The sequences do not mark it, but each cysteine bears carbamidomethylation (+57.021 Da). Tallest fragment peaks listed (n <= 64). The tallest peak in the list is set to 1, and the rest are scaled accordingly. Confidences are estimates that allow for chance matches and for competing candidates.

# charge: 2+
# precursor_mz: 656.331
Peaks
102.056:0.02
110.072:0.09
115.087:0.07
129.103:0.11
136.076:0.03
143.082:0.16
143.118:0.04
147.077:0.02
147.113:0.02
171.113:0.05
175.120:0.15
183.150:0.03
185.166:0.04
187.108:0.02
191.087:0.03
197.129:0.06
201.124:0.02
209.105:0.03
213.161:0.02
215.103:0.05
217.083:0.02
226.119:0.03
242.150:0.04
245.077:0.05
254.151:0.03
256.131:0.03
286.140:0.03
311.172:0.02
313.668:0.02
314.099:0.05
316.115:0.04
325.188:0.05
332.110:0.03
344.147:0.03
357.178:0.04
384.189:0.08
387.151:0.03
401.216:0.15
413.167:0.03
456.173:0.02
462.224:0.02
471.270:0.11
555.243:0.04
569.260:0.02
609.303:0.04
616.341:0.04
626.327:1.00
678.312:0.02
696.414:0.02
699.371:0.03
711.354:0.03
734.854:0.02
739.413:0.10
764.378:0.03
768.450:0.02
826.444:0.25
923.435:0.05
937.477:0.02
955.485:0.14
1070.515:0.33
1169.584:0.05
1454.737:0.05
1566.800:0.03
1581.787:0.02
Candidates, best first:
1. AAVDESIPQPER, probability 99%
Modified residues: none
Calculated monoisotopic mass: 1310.6466 Da
Share of listed intensity explained: 72%
From protein: Elongation factor Tu (tuf2, A0ABY3Z539)
Neutral mass: 1310.647 Da
Specificity: one end was not made by the enzyme
Assignments: 626.327 = y5, 1070.515 = y9, 826.444 = y7, 143.082 = b2, 175.120 = y1, 401.216 = y3, 955.485 = y8, 739.413 = y6, 384.189 = y3-NH3, 115.087 = a2, 215.103 = internal VD, 245.077 = internal DE, 1169.584 = y10, 314.099 = internal DES-H2O, 171.113 = internal AV, 242.150 = b3, 609.303 = y5-NH3, 143.118 = internal AV-CO, 357.178 = b4, 555.243 = b6-H2O, 344.147 = internal VDE, 332.110 = internal DES, 286.140 = internal AVD, 226.119 = internal PQ, 102.056 = E immonium, 187.108 = internal VD-CO, 937.477 = y8-H2O, 201.124 = internal SI, 217.083 = internal ES

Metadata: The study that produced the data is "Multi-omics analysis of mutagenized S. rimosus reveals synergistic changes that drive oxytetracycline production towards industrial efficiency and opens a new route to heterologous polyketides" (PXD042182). The sample derives from Streptomyces rimosus subsp. rimosus. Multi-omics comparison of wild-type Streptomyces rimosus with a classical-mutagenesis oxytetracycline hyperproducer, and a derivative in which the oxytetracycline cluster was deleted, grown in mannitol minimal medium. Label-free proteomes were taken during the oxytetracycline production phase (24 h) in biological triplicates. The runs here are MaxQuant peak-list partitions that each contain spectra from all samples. Experimental condition: material: cells. The digest was prepared with trypsin. The data come from Q Exactive HF. Processing: isotope clusters collapsed and converted to charge 1; other peaks left as measured.